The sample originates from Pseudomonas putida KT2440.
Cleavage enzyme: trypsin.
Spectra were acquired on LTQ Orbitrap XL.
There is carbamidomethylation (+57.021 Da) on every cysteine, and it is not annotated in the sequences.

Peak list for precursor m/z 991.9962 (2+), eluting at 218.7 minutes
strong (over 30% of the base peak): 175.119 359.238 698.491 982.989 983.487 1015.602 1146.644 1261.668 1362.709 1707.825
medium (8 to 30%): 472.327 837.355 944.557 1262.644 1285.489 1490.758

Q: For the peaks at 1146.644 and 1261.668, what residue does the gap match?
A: The match is aspartate (D): gap 115.024, residue mass 115.027.

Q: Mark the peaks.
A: y1 +R at 175.12, y3 +LA at 359.24, y4 +I at 472.33, y6 +LL at 698.49, y8 +MD at 944.56, y9 +A at 1015.60, y10 +M at 1146.64, y11 +D at 1261.67, y12 +T at 1362.71, y13 +Q at 1490.76, y15 +GC at 1707.83, b7 at 837.36, b11 at 1285.49, prec-H2O 2+ at 982.99, prec-NH3 2+ at 983.49

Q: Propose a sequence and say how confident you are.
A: {"KFGCQTDMAMDLLILAR": 0.99}